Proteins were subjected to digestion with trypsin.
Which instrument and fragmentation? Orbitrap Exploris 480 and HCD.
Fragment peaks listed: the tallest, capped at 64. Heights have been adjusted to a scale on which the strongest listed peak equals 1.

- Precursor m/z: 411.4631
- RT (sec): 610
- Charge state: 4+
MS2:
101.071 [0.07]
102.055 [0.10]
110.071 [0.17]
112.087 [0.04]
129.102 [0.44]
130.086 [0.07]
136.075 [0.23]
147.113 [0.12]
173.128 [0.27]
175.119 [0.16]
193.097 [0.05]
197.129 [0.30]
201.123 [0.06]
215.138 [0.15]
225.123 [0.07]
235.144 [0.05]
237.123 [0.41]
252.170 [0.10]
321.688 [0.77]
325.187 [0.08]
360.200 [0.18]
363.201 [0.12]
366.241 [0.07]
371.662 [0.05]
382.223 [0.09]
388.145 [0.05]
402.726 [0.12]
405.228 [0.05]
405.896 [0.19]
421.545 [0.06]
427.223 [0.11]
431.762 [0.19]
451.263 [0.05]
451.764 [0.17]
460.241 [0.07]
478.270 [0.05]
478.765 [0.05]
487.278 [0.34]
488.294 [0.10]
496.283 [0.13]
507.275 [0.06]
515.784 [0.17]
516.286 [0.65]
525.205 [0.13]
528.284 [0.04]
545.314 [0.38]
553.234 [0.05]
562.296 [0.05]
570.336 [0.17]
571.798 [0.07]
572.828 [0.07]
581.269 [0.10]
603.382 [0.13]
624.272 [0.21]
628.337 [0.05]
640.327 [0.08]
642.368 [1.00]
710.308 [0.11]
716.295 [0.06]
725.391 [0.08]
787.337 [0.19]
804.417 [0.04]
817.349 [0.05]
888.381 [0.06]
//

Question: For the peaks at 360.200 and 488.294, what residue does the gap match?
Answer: It works out to 128.094, which fits lysine (K) (residue mass 128.095).

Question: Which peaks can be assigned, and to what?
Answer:
  175.119 y1 +R
  360.200 y3 +AN
  488.294 y4 +K
  545.314 y5 +G
  642.368 y6 +P
  321.688 y6 2+
  571.798 y11 2+
  640.327 y12 2+ +H
  427.223 y12 3+
  460.241 y13 3+ +V
  817.349 b7
  888.381 b8 +A
  528.284 y5-NH3
  237.123 a2
  388.145 internal-DSNA
  110.071 immonium H
  112.087 immonium R-NH3
  136.075 immonium Y

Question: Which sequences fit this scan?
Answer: TYVHDSNALPGKANR (confident, 99%)

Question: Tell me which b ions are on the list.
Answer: b7 and b8.